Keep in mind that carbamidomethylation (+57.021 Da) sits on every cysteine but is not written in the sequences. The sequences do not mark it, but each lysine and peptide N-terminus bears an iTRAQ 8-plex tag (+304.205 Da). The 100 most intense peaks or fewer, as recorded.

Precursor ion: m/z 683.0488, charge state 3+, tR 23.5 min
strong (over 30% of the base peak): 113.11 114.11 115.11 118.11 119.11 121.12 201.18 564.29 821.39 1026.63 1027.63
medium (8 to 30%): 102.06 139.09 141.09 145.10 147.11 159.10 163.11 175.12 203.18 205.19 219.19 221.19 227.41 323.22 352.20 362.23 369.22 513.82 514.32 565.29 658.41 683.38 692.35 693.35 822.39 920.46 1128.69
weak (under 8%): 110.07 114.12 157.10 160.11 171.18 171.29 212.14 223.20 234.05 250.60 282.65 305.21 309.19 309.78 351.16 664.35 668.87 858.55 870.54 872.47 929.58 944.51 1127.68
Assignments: 175.12 = y1 +R | 369.22 = y3 +PP | 858.55 = y5 +GK | 929.58 = y6 +A | 1026.63 = y7 +P | 513.82 = y7++ | 1127.68 = y8 +T | 362.23 = b1 +G | 564.29 = b3 +SD | 692.35 = b4 +Q | 821.39 = b5 +E | 920.46 = b6 +V | 352.20 = y3-NH3 | 664.35 = a4 | 102.06 = imm E | 305.21 = tag ion | 113.11 = tag reporter | 114.11 = tag reporter | 114.12 = tag reporter | 115.11 = tag reporter | 118.11 = tag reporter | 119.11 = tag reporter | 121.12 = tag reporter | 514.32 = y7++ isotope | 565.29 = b3 isotope | 693.35 = b4 isotope | 822.39 = b5 isotope | 1027.63 = y7 isotope
Proposed sequence: GSDQEVTPAGKPPR
Match confidence: 99%
Modifications: only the fixed ones; Chemical formula: C74[13C]14H147N25[15N]2O28; Theoretical neutral mass: 2046.1319 Da; Precursor error: -3.6 ppm; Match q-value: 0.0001; Protein match: non-specific serine/threonine protein kinase (PIK3R4, A0A452G5E1); Position in protein: 827-840; Observed mass: 2046.125 Da

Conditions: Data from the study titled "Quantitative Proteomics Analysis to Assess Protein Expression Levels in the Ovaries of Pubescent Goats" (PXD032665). The sample derives from Capra hircus. Conditions of this sample: strain: Anhui white goat; material: ovary; itraq mix: prepubertal and pubertal ovaries. The enzyme used for digestion was trypsin. The instrument was Q Exactive HF.